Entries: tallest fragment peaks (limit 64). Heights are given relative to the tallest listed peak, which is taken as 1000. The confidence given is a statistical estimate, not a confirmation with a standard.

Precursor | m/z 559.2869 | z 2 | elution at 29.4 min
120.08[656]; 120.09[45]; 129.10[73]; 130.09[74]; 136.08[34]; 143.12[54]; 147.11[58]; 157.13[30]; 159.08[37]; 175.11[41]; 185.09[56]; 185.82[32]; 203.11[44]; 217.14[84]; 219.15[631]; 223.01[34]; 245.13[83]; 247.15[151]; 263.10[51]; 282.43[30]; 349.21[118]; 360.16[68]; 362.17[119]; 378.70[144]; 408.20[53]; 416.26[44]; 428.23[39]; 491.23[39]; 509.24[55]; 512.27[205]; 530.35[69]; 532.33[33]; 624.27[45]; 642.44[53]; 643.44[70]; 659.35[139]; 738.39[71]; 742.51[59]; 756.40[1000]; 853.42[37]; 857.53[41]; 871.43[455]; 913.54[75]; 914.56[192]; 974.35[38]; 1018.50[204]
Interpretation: VFDPFYTTK (confidence 0.99)
Modified residues: none; Calculated mass: 1116.5492 Da; Precursor mass error: +9.0 ppm; Matched intensity: 81%; Bonds covered: 7 of 8; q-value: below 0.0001; Protein match: histidine kinase (C3Y92_15615, A0A4P6I3U2); Location: 418-426; Residues the ladder does not order: none
Fragment ions:
* 120.08 = imm F
* 129.10 = y1-H2O+
* 130.09 = y1-NH3+
* 136.08 = imm Y
* 147.11 = y1+
* 175.11 = internal-TT-CO
* 185.09 = internal-TT-H2O
* 203.11 = internal-TT
* 217.14 = internal-PF-CO
* 219.15 = a2+
* 245.13 = internal-PF
* 247.15 = b2+
* 263.10 = internal-FD
* 349.21 = y3+
* 360.16 = internal-FDP
* 362.17 = b3+
* 378.70 = y6++
* 408.20 = internal-PFY
* 512.27 = y4+
* 659.35 = y5+
* 738.39 = y6-H2O+
* 756.40 = y6+
* 853.42 = y7-H2O+
* 871.43 = y7+
* 1018.50 = y8+

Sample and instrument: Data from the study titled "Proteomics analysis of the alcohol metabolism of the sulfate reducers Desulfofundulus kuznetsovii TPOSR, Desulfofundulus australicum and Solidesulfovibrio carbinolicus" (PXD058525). Digestion was done with trypsin. Which instrument and fragmentation? Orbitrap Exploris 480 and HCD.